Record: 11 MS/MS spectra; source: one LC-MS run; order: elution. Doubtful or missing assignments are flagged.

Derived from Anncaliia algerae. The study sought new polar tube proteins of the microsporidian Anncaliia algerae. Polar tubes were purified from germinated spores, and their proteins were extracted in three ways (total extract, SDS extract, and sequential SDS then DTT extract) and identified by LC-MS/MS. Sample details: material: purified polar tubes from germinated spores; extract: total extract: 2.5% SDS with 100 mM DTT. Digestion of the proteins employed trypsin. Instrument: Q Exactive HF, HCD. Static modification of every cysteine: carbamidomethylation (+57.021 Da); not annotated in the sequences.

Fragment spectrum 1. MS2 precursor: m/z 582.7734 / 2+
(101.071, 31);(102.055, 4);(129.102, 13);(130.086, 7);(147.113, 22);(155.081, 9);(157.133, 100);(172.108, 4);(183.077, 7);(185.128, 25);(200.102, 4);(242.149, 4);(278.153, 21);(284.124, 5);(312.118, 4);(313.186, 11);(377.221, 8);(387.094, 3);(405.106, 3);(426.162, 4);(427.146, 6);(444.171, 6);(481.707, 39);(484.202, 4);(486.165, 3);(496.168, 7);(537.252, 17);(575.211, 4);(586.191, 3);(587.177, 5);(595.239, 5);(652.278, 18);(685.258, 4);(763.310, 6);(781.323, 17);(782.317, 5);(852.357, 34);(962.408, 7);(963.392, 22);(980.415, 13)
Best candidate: AIQAEDCVMK
How sure: near certain
Modifications: only the fixed ones
Formula: C47H81N13O17S2
Calculated monoisotopic mass: 1163.5315 Da
Mass error: +0.7 ppm
Backbone bonds with an ion: 8 of 9
Residues whose order the peaks leave open: A1-I2
Fragment annotation: [(101.071, "immonium Q"), (102.055, "immonium E"), (129.102, "y1-H2O"), (130.086, "y1-NH3"), (147.113, "y1"), (157.133, "a2"), (172.108, "int QA-CO"), (185.128, "b2"), (200.102, "int QA"), (242.149, "int IQ"), (278.153, "y2"), (313.186, "b3"), (377.221, "y3"), (387.094, "int EDC-H2O"), (405.106, "int EDC"), (444.171, "int QAED"), (481.707, "y8-H2O++"), (537.252, "y4"), (652.278, "y5"), (763.310, "y6-H2O"), (781.323, "y6"), (852.357, "y7"), (962.408, "y8-H2O"), (963.392, "y8-NH3"), (980.415, "y8")]

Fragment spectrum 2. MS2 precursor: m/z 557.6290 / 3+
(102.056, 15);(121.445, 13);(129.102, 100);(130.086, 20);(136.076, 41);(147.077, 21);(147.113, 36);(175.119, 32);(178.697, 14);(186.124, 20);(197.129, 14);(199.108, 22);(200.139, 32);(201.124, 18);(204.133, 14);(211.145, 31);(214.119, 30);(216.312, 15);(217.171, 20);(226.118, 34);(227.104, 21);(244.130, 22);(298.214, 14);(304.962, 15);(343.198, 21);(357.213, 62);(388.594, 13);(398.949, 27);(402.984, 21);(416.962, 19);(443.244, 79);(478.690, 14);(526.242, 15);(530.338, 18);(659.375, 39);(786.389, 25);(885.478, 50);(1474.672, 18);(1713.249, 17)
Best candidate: DKVNITDPEELNKR
How sure: very likely
Modifications: none
Formula: C70H119N21O26
Calculated monoisotopic mass: 1669.8635 Da
Mass error: +1.0 ppm
Backbone bonds with an ion: 6 of 13
Residues whose order the peaks leave open: D1-K2, N4-D7, P8-E9, L11-K13
Fragment annotation: [(102.056, "immonium E"), (175.119, "y1"), (226.118, "b2-H2O"), (227.104, "b2-NH3"), (244.130, "b2"), (343.198, "b3"), (443.244, "y7++"), (530.338, "y4"), (659.375, "y5"), (786.389, "b7"), (885.478, "y7")]

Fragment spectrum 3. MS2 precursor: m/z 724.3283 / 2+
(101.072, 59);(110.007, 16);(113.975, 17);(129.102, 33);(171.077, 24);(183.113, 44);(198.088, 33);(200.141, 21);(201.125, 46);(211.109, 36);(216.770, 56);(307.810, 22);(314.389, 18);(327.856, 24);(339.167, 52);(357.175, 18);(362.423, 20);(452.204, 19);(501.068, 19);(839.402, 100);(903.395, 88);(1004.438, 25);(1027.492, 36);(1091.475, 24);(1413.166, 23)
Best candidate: EVQSTPYSSM[+15.9949]FR
How sure: very likely
Modifications: oxidation on M10
Formula: C62H94N16O22S
Calculated monoisotopic mass: 1446.6449 Da
Mass error: -2.0 ppm
Backbone bonds with an ion: 3 of 11
Residues whose order the peaks leave open: E1-Q3, P6-R12
Fragment annotation: [(101.072, "immonium Q"), (201.125, "a2"), (211.109, "b2-H2O"), (339.167, "b3-H2O"), (357.175, "b3"), (452.204, "y7++"), (839.402, "y7-CH4SO"), (903.395, "y7"), (1004.438, "y8"), (1091.475, "y9")]

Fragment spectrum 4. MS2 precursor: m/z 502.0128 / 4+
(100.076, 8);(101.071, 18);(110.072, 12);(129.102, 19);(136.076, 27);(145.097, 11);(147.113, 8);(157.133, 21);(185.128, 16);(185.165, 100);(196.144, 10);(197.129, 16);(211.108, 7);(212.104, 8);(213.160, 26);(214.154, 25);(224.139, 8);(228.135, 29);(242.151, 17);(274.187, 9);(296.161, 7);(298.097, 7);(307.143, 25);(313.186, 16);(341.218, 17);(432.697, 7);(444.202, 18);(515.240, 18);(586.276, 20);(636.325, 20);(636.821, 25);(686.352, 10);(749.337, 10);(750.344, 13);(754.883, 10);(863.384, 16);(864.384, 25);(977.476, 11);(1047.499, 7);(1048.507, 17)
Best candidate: ATPNLHVLRPCDEVEVR
How sure: very likely
Modifications: only the fixed ones
Formula: C85H141N27O27S
Calculated monoisotopic mass: 2004.0211 Da
Mass error: +0.5 ppm
Backbone bonds with an ion: 4 of 16
Residues whose order the peaks leave open: A1-L5, L8-E15, V16-R17
Fragment annotation: [(110.072, "immonium H"), (145.097, "a2"), (242.151, "a3"), (274.187, "y2"), (636.821, "y10++"), (686.352, "y11++"), (754.883, "y12++")]
Further peaks fit a co-eluting peptide: IVQLAINYAAHCK, charge 3, m/z 500.94; its peaks: y1 147.113, b2 213.160, y2 307.143, b3 341.218, y3 444.202, y4 515.240, y5 586.276, y6 749.337, y7 863.384, y9 1047.499

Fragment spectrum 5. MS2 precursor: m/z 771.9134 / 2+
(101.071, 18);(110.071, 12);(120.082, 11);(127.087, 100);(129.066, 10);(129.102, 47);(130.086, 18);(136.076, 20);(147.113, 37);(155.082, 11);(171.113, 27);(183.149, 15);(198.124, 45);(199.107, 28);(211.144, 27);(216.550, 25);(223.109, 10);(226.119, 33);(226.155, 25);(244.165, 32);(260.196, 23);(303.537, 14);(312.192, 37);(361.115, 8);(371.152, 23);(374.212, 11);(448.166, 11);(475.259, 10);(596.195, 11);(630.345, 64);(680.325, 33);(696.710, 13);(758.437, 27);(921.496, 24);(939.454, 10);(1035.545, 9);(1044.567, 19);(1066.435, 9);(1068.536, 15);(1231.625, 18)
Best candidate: TPLYFYKPGTDLK
How sure: near certain
Modifications: none
Formula: C75H111N15O20
Calculated monoisotopic mass: 1541.8130 Da
Mass error: -0.5 ppm
Backbone bonds with an ion: 8 of 12
Residues whose order the peaks leave open: T1-P2, P8-D11
Fragment annotation: [(120.082, "immonium F"), (129.102, "y1-H2O"), (130.086, "y1-NH3"), (136.076, "immonium Y"), (147.113, "y1"), (171.113, "a2"), (199.107, "b2"), (260.196, "y2"), (312.192, "b3"), (475.259, "b4"), (630.345, "y6"), (758.437, "y7"), (921.496, "y8"), (1231.625, "y10")]

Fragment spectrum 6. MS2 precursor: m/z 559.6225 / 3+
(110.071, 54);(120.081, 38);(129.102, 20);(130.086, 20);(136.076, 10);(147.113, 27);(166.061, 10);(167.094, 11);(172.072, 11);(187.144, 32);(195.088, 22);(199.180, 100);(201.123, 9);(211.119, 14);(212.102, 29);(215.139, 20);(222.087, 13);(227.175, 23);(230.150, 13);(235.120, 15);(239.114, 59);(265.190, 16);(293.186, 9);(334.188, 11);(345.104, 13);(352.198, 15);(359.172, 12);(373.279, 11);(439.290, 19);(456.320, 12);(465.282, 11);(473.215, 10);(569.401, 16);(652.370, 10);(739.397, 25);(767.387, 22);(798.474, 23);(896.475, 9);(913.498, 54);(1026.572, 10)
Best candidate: IEDIPHAELTTFYK
How sure: toss-up
Fragment annotation: [(110.071, "immonium H"), (120.081, "immonium F"), (129.102, "y1-H2O"), (130.086, "y1-NH3"), (136.076, "immonium Y"), (147.113, "y1"), (215.139, "a2")]

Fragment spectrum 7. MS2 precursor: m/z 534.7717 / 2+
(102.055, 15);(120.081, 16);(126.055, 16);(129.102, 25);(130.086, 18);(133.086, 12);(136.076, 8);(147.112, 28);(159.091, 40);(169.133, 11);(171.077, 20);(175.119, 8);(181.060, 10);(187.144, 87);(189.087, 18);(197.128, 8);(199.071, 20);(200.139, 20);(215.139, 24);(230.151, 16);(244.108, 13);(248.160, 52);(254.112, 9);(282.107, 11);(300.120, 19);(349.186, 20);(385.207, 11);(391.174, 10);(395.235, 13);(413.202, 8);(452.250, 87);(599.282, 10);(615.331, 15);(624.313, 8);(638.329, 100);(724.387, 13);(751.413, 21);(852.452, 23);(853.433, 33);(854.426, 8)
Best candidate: ESTLWGFTK
How sure: near certain
Modifications: none
Formula: C50H73N11O15
Calculated monoisotopic mass: 1067.5288 Da
Mass error: +0.1 ppm
Backbone bonds with an ion: 5 of 8
Residues whose order the peaks leave open: E1-T3, G6-F7
Fragment annotation: [(102.055, "a1"), (120.081, "immonium F"), (129.102, "y1-H2O"), (130.086, "y1-NH3"), (147.112, "y1"), (159.091, "immonium W"), (187.144, "int TL-CO"), (189.087, "a2"), (197.128, "int TL-H2O"), (199.071, "b2-H2O"), (215.139, "int TL"), (230.151, "y2-H2O"), (244.108, "int WG"), (248.160, "y2"), (300.120, "b3-H2O"), (391.174, "int WGF"), (413.202, "b4-H2O"), (452.250, "y4"), (599.282, "b5-H2O"), (638.329, "y5"), (751.413, "y6")]

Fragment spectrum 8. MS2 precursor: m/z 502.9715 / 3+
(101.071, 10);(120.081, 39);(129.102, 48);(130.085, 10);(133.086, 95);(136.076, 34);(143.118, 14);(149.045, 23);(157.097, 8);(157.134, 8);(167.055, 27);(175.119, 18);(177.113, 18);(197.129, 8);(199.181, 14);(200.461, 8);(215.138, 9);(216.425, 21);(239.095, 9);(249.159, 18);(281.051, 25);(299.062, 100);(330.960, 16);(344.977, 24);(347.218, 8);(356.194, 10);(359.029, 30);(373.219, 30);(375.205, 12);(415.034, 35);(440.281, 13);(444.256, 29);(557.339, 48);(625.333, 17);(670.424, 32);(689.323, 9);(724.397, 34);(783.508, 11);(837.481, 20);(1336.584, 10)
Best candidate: KNDGPIVLILAPTR
How sure: near certain
Modifications: none
Formula: C68H119N19O19
Calculated monoisotopic mass: 1505.8930 Da
Mass error: -0.2 ppm
Backbone bonds with an ion: 7 of 13
Residues whose order the peaks leave open: K1-I6, P12-T13
Fragment annotation: [(175.119, "y1"), (356.194, "y3-NH3"), (373.219, "y3"), (444.256, "y4"), (557.339, "y5"), (625.333, "b6"), (670.424, "y6"), (724.397, "b7"), (783.508, "y7"), (837.481, "b8")]

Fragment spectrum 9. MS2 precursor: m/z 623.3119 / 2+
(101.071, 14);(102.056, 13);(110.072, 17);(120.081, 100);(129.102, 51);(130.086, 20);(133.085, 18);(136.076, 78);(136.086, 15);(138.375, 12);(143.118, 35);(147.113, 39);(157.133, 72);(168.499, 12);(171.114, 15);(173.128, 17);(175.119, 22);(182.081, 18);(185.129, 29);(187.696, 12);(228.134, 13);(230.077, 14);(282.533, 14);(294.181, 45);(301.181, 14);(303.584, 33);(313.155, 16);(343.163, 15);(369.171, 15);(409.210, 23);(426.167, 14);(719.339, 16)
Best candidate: ALDNIYFDFK
How sure: near certain
Modifications: none
Formula: C60H84N12O17
Calculated monoisotopic mass: 1244.6077 Da
Mass error: +1.2 ppm
Backbone bonds with an ion: 5 of 9
Residues whose order the peaks leave open: A1-L2, D3-I5, Y6-F7
Fragment annotation: [(120.081, "immonium F"), (129.102, "y1-H2O"), (130.086, "y1-NH3"), (136.076, "immonium Y"), (147.113, "y1"), (157.133, "a2"), (185.129, "b2"), (228.134, "int NI"), (230.077, "int DN"), (294.181, "y2"), (343.163, "int LDN"), (409.210, "y3"), (426.167, "int YFD"), (719.339, "y5")]

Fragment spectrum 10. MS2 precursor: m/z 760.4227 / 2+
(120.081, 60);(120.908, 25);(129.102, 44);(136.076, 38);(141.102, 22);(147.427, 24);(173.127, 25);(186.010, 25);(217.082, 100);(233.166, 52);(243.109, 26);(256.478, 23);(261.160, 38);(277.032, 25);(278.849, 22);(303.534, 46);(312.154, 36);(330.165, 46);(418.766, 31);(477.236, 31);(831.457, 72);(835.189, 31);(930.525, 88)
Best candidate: SEIFIVSINQLEK
How sure: very likely
Modifications: none
Formula: C69H114N16O22
Calculated monoisotopic mass: 1518.8294 Da
Mass error: +1.0 ppm
Backbone bonds with an ion: 5 of 12
Residues whose order the peaks leave open: S1-E2, S7-K13
Fragment annotation: [(120.081, "immonium F"), (129.102, "y1-H2O"), (217.082, "b2"), (233.166, "int IF-CO"), (243.109, "int NQ"), (261.160, "int IF"), (312.154, "b3-H2O"), (330.165, "b3"), (477.236, "b4"), (831.457, "y7"), (930.525, "y8")]

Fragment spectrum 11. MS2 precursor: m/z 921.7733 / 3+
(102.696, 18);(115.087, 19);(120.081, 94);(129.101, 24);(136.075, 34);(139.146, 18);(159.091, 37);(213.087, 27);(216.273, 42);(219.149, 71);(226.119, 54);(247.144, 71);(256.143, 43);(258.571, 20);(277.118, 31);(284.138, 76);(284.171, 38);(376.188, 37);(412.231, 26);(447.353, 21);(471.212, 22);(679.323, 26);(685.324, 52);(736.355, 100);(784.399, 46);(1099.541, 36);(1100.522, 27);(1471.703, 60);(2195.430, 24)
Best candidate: VFEYNGIADPWPQFSDIVSADQHK
How sure: very likely
Modifications: none
Formula: C127H179N31O39
Calculated monoisotopic mass: 2762.2976 Da
Mass error: +0.2 ppm
Backbone bonds with an ion: 8 of 23
Residues whose order the peaks leave open: V1-F2, Y4-W11, P12-F14, S15-I17, S19-D21, H23-K24
Fragment annotation: [(120.081, "immonium F"), (129.101, "y1-H2O"), (136.075, "immonium Y"), (159.091, "immonium W"), (213.087, "int DP"), (219.149, "a2"), (226.119, "int PQ"), (247.144, "b2"), (256.143, "int PW-CO"), (277.118, "int FE"), (284.138, "int PW"), (284.171, "y2"), (376.188, "b3"), (412.231, "y3"), (679.323, "y12-NH3++"), (685.324, "y6"), (736.355, "y13++"), (784.399, "y7"), (1099.541, "y10"), (1471.703, "y13")]